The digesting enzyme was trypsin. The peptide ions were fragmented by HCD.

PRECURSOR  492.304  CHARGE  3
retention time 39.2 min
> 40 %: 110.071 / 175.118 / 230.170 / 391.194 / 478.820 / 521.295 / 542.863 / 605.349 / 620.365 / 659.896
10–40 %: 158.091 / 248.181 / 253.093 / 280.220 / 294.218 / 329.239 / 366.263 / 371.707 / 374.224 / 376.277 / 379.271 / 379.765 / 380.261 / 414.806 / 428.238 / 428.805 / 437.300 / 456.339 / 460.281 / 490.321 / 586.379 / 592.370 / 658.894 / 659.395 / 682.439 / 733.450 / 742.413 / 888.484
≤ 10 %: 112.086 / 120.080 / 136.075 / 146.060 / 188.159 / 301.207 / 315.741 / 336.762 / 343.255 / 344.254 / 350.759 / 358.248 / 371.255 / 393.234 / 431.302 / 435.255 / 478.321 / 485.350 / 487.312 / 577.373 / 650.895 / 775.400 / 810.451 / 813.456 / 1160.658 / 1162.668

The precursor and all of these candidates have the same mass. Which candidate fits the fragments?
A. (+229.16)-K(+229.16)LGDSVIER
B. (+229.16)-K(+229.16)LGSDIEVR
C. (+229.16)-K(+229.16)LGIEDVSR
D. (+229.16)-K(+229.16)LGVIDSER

The answer is D.

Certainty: 99%
Fragment annotation: intact tag at 230.17, b6(2+) at 542.86, y1 at 175.12, y3 at 391.19, b4(2+) at 428.81, b3(2+) at 379.27, b1(2+) at 294.22, y1-NH3 at 158.09, y8 at 888.48, b7(2+) at 586.38, b5(2+) at 485.35, b8(2+) at 650.90, b7-H2O(2+) at 577.37, y7 at 775.40, imm(R-NH3) at 112.09, b2(2+) at 350.76